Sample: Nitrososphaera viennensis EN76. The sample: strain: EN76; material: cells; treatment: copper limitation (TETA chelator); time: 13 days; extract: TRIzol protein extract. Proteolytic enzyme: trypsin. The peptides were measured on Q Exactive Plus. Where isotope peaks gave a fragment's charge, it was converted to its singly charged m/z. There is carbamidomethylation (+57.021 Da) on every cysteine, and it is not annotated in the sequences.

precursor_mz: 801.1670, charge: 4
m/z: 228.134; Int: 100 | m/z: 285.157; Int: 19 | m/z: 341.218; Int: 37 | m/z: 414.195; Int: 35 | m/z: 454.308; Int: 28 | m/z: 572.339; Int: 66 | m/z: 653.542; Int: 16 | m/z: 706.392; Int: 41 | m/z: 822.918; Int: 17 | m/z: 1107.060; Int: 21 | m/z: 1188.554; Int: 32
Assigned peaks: 228.13 b2, 341.22 b3, 454.31 b4, 572.34 y5
Assignment: [+43.0058]-IALLLDEGSFVEIDKYVTHRGDDPTVQK (0.35)